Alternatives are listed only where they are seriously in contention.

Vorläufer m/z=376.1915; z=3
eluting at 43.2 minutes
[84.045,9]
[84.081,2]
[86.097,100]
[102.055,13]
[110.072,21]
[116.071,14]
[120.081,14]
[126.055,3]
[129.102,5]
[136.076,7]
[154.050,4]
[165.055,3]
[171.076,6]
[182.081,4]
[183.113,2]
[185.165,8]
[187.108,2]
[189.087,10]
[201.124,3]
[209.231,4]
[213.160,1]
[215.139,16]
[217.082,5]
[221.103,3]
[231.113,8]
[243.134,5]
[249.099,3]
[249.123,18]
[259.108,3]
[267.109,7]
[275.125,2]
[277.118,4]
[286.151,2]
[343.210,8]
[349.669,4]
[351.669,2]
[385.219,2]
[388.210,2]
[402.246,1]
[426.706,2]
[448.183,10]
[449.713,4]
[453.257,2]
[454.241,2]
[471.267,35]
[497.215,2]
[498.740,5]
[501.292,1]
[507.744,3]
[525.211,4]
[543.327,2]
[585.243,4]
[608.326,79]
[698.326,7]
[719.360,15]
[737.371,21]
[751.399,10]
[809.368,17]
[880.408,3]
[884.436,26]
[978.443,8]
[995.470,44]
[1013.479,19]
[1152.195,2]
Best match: LEFEHQRAP
Confidence in the match: almost certain
PTMs: none | Formula: C50H75N15O15 | Theoretical neutral mass: 1125.5567 Da | Precursor error: -3.6 ppm | Intensity explained: 73% | Species: Homo sapiens
What each peak is:
[84.045,9] imm. E-18
[84.081,2] none
[86.097,100] imm. L/I
[102.055,13] imm. E
[110.072,21] imm. H
[116.071,14] y1
[120.081,14] imm. F
[126.055,3] none
[129.102,5] none
[136.076,7] none
[154.050,4] none
[165.055,3] none
[171.076,6] none
[182.081,4] none
[183.113,2] none
[185.165,8] none
[187.108,2] y2
[189.087,10] none
[201.124,3] none
[209.231,4] none
[213.160,1] none
[215.139,16] a2
[217.082,5] none
[221.103,3] none
[231.113,8] none
[243.134,5] b2
[249.099,3] EH-18 internal
[249.123,18] EF-28 internal
[259.108,3] EF-18 internal
[267.109,7] EH internal
[275.125,2] none
[277.118,4] EF internal
[286.151,2] none
[343.210,8] y3
[349.669,4] none
[351.669,2] none
[385.219,2] none
[388.210,2] none
[402.246,1] none
[426.706,2] none
[448.183,10] none
[449.713,4] none
[453.257,2] y4-18
[454.241,2] y4-17
[471.267,35] y4
[497.215,2] none
[498.740,5] none
[501.292,1] none
[507.744,3] none
[525.211,4] none
[543.327,2] none
[585.243,4] none
[608.326,79] y5
[698.326,7] none
[719.360,15] y6-18
[737.371,21] y6
[751.399,10] none
[809.368,17] none
[880.408,3] none
[884.436,26] y7
[978.443,8] none
[995.470,44] y8-18
[1013.479,19] y8
[1152.195,2] none

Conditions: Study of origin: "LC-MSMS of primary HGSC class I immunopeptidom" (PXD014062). Sample origin: Homo sapiens. Conditions of this sample: material: ovarian tumor tissue; clinical group: high-grade serous ovarian carcinoma; extract: MHC class I immunoprecipitated peptides (W6/32). Digestion: none; peptides measured without protease treatment. Instrument | Q Exactive HF.